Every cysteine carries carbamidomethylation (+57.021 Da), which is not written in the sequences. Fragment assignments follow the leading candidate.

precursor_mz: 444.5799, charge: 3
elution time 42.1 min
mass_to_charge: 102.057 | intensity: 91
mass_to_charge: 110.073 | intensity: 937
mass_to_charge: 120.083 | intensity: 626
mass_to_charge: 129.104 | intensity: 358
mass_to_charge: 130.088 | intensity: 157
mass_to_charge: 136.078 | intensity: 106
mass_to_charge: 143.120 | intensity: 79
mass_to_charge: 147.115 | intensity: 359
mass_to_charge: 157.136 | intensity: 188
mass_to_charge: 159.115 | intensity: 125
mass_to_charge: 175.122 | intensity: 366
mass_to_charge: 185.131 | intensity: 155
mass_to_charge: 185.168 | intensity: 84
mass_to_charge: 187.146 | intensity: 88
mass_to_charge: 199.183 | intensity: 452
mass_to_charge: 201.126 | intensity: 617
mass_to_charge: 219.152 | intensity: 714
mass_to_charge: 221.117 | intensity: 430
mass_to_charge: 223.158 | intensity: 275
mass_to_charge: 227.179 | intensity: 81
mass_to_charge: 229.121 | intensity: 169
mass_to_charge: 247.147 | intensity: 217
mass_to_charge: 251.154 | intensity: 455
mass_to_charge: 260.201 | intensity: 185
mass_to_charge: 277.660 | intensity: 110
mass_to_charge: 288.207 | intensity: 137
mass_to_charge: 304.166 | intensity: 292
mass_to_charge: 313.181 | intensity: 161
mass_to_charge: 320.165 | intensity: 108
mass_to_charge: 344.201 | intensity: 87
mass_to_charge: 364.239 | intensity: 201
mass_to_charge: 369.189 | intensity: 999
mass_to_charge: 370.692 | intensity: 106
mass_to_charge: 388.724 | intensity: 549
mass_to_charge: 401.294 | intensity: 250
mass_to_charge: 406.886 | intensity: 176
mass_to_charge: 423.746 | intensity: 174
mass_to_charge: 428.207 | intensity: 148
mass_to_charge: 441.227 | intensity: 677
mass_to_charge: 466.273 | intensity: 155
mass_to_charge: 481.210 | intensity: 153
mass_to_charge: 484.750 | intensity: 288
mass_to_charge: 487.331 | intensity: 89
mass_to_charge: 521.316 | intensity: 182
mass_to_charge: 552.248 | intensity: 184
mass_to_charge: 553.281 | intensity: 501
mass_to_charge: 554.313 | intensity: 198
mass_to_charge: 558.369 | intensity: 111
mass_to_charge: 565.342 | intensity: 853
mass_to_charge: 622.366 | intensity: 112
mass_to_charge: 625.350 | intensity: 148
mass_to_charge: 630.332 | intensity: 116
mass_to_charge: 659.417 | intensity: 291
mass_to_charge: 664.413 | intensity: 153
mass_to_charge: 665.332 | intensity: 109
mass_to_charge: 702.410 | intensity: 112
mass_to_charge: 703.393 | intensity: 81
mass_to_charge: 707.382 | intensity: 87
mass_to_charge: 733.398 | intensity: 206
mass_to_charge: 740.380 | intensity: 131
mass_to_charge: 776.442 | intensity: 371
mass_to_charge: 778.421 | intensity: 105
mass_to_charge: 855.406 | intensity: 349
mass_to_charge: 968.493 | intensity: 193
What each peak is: 175.122 -> y1 +R, 304.166 -> y2 +E, 441.227 -> y3 +H, 221.117 -> y3(2+), 554.313 -> y4 +L, 277.660 -> y4(2+), 625.350 -> y5 +A, 313.181 -> y5(2+), 740.380 -> y6 +D, 370.692 -> y6(2+), 855.406 -> y7 +D, 428.207 -> y7(2+), 968.493 -> y8 +L, 484.750 -> y8(2+), 553.281 -> y9(2+) +H, 369.189 -> y9(3+), 406.886 -> y10(3+) +L, 227.179 -> b2 +LL, 364.239 -> b3 +H, 707.382 -> b6 +LDD, 778.421 -> b7 +A, 199.183 -> a2, 481.210 -> internal-HLDD, 102.057 -> Imm-E, 110.073 -> Imm-H
Peptide call: LLHLDDALHER
Probability: 99%
Error: +13.9 ppm
Explained intensity: 44%
Cleavages seen: 10 of 10
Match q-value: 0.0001
Taxon: Brochothrix thermosphacta

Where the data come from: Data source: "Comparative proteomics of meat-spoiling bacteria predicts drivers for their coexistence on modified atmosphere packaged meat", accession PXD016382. Conditions of this sample: material: bacterial cells; medium: meat simulation medium; time: exponential growth phase. Peptides were produced with trypsin as the protease. Recorded with HCD fragmentation (instrument: Q Exactive HF-X).